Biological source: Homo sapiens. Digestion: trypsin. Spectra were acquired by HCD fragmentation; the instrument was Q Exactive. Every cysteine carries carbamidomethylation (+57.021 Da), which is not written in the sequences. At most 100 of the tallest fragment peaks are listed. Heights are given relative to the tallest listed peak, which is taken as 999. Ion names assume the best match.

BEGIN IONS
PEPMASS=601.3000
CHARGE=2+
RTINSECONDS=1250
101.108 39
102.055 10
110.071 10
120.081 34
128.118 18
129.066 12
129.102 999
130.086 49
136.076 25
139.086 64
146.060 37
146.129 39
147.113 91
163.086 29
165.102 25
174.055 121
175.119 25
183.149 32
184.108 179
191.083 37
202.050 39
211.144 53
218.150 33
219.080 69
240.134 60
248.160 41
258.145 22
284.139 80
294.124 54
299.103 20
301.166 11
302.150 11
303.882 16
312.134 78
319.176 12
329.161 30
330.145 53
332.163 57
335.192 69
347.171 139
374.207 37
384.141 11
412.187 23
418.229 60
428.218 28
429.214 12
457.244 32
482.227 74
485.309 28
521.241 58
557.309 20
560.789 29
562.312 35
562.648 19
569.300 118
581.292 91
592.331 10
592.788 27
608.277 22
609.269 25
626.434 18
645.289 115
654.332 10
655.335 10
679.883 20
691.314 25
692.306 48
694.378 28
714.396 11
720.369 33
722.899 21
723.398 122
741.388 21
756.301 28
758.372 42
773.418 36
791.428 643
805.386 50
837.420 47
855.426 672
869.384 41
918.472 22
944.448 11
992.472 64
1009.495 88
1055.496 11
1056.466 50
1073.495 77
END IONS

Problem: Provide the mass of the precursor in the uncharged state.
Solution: Neutral mass = 2 × (m/z − 1.00728) = 1200.585 Da.

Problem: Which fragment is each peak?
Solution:
ion	m/z
y(1)+	147.113
y(2)+	248.160
y(3)+	335.192
y(4)+	482.227
y(5)+	645.289
y(6)+	758.372
y(7)+	855.426
y(7)++	428.218
y(8)+	1073.495
b(2)+	347.171
b(4)+	557.309
b(5)+	720.369
y(1)-H2O+	129.102
y(1)-NH3+	130.086
y(4)-CH4SO+	418.229
y(5)-CH4SO+	581.292
y(6)-CH4SO+	694.378
y(7)-CH4SO+	791.428
y(7)-H2O+	837.420
y(8)-CH4SO+	1009.495
y(8)-NH3+	1056.466
b(2)-H2O+	329.161
b(2)-NH3+	330.145
a(1)+	101.108
a(2)+	319.176
parent-CH4SO++	569.300
parent-NH3++	592.788
int PLY	374.207
int W(+31.99)PL	429.214
int PLYM(+15.99)	521.241
int PLYM(+15.99)S	608.277
immonium Y	136.076

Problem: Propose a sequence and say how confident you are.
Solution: KW(+31.99)PLYM(+15.99)STK (very likely)

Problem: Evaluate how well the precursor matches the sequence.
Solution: Since the calculated m/z is 601.2997, the error works out to +0.5 ppm.